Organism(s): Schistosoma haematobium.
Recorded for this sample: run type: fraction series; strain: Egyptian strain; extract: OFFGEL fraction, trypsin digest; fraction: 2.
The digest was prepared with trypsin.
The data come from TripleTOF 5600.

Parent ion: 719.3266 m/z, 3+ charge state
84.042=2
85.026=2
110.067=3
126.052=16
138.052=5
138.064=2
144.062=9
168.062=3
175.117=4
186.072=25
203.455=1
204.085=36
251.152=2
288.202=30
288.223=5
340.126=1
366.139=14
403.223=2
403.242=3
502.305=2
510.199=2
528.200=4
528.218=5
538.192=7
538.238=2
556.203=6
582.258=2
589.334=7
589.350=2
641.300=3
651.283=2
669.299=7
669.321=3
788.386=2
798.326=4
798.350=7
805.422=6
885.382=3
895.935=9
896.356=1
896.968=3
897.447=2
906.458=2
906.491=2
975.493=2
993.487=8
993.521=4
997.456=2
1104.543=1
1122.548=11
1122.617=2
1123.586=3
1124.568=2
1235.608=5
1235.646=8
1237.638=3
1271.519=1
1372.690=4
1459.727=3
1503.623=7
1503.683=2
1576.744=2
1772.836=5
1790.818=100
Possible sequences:
  TDDSHLESTSESVDIR and O-linked sugar of composition HexNAc1Hex1 (+365.132 Da), position not fixed by the fragments - fairly confident, 90%
Observed mass: 2154.958 Da
Labelled peaks:
84.042=2 "Imm-E-H2O"
85.026=2 "n/a"
110.067=3 "n/a"
126.052=16 "n/a"
138.052=5 "oxonium HexNAc fragment"
138.064=2 "n/a"
144.062=9 "oxonium HexNAc fragment"
168.062=3 "oxonium HexNAc-2H2O"
175.117=4 "y1"
186.072=25 "oxonium HexNAc-H2O"
203.455=1 "n/a"
204.085=36 "oxonium HexNAc"
251.152=2 "internal HL"
288.202=30 "y2"
288.223=5 "n/a"
340.126=1 "internal DSH"
366.139=14 "oxonium HexHexNAc"
403.223=2 "y3"
403.242=3 "n/a"
502.305=2 "y4"
510.199=2 "n/a"
528.200=4 "a5"
528.218=5 "b10-H2O^2+"
538.192=7 "b5-H2O"
538.238=2 "n/a"
556.203=6 "b5"
582.258=2 "n/a"
589.334=7 "y5"
589.350=2 "n/a"
641.300=3 "a6"
651.283=2 "b6-H2O"
669.299=7 "b6"
669.321=3 "n/a"
788.386=2 "y7-NH3"
798.326=4 "b7"
798.350=7 "n/a"
805.422=6 "y7"
885.382=3 "b8"
895.935=9 "Y0^2+"
896.356=1 "n/a"
896.968=3 "n/a"
897.447=2 "n/a"
906.458=2 "y8"
906.491=2 "n/a"
975.493=2 "y9-H2O"
993.487=8 "y9"
993.521=4 "n/a"
997.456=2 "Y1^2+"
1104.543=1 "y10-H2O"
1122.548=11 "y10"
1122.617=2 "n/a"
1123.586=3 "n/a"
1124.568=2 "n/a"
1235.608=5 "y11"
1235.646=8 "n/a"
1237.638=3 "n/a"
1271.519=1 "b12-H2O"
1372.690=4 "y12"
1459.727=3 "y13"
1503.623=7 "b14"
1503.683=2 "n/a"
1576.744=2 "n/a"
1772.836=5 "n/a"
1790.818=100 "Y0"